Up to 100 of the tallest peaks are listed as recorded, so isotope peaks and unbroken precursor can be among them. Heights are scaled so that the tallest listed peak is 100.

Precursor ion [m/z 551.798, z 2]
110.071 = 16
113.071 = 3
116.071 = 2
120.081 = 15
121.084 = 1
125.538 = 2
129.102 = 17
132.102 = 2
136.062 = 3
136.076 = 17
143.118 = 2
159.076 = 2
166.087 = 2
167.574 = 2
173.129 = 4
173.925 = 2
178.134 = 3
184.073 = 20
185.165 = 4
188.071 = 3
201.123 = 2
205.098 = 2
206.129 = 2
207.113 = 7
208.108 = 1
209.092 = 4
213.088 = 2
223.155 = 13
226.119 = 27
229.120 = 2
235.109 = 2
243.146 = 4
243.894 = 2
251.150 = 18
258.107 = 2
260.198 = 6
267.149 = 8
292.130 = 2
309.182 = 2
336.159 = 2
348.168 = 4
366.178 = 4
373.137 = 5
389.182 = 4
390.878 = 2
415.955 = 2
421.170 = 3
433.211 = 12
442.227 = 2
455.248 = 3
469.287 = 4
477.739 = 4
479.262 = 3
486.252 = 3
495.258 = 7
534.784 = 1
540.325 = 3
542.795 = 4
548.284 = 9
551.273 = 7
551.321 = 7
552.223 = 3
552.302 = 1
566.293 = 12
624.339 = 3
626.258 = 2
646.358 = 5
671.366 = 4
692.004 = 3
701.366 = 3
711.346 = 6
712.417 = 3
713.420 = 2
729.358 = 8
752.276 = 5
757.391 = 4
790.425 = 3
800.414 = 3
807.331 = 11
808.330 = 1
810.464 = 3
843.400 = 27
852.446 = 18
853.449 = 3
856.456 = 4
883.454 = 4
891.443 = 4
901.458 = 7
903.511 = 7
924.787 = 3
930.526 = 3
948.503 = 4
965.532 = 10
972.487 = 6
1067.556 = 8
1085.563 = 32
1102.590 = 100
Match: HLDLSYNKL [0.99]
Modifications: none
Matched intensity: 46%
Bonds covered: 8 of 8
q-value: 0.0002
Neutral mass: 1101.581 Da
Labelled peaks:
132.102: y1
260.198: y2
624.339: y5
852.446: y7
965.532: y8
251.150: b2
366.178: b3
479.262: b4
566.293: b5
729.358: b6
843.400: b7
486.252: b8(2+)
948.503: y8-NH3
348.168: b3-H2O
548.284: b5-H2O
711.346: b6-H2O
477.739: b8-NH3(2+)
223.155: a2
701.366: a6
542.795: prec-H2O(2+)
1102.590: prec
110.071: Imm-H
136.076: Imm-Y
853.449: y7 13C

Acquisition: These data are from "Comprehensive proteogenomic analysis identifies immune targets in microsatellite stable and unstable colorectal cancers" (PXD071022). The origin of the sample is Homo sapiens. Recorded for this sample: material: primary tumor tissue (colon); clinical group: gastrointestinal stromal tumor; extract: HLA class I peptides (W6/32 immunoprecipitation). Prep note: protease digestion skipped. Source instrument: Orbitrap Ascend.